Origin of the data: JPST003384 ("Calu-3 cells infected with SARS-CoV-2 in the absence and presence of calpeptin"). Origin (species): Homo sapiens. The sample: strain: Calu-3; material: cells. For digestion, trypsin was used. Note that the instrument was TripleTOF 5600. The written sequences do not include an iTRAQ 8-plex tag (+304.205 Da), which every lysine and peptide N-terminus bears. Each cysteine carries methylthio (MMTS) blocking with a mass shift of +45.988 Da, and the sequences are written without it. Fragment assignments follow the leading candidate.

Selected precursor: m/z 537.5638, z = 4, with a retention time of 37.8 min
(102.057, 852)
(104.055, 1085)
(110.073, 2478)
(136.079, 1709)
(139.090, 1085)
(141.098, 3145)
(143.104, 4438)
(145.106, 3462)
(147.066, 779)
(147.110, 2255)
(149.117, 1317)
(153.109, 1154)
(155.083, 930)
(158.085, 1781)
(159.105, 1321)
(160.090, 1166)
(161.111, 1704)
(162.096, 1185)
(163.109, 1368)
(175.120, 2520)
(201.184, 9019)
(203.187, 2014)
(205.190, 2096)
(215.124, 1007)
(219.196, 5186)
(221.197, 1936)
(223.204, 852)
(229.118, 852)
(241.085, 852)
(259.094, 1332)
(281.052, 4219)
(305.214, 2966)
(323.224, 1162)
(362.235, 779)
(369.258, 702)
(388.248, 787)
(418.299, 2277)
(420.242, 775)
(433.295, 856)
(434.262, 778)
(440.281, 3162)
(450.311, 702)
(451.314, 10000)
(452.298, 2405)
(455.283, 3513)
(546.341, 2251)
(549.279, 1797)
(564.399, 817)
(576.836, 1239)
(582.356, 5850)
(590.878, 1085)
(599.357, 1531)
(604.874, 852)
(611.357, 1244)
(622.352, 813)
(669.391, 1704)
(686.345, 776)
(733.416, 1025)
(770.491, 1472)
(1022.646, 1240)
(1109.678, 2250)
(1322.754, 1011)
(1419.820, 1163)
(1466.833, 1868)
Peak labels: 451.314 -> y1, 582.356 -> y2, 369.258 -> b1^2, 455.283 -> b3^2, 1022.646 -> b4, 1109.678 -> b5, 604.874 -> b6^2, 669.391 -> b7^2, 1466.833 -> b8, 546.341 -> b5-18^2, 104.055 -> Imm-M, 305.214 -> whole tag
Suggested sequence: KGDLSVEEVMK, probability 99%
Modifications: only the fixed ones; Molecular formula: C73[13C]21H163N22[15N]3O28S; Calculated monoisotopic mass: 2146.2436 Da; Mass error: -8.1 ppm; Matched intensity: 27%; From protein: Uncharacterized protein KIAA1143 (KIAA1143, Q96AT1); Protein's organism: Homo sapiens; Order not shown by the fragments: G2-D3